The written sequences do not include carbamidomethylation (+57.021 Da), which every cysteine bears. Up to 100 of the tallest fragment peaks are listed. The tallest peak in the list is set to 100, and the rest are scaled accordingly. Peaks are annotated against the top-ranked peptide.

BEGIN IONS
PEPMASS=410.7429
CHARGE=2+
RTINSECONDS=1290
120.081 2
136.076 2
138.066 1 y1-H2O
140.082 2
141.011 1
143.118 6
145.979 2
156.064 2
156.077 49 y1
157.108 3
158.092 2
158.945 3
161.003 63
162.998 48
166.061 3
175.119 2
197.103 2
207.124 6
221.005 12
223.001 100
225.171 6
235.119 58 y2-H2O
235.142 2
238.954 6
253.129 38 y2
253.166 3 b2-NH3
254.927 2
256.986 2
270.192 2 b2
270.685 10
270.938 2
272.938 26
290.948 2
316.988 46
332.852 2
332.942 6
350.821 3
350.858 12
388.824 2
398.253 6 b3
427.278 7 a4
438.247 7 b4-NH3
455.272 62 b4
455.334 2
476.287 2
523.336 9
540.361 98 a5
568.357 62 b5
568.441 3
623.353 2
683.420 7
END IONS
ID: RIQGIPH
Certainty: 0.95
Matched intensity: 49%
Observed mass: 819.471 Da
Stretches of unproven order: R1-I2

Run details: Species: Arabidopsis thaliana. Conditions of this sample: material: seedlings; time: 10 days growth; medium: liquid half-strength Murashige and Skoog with 1% sucrose; extract: microsomal fraction, anti-GFP immunoprecipitation. Proteolysis was carried out with trypsin. MS2 spectra: HCD, acquired on Q Exactive HF.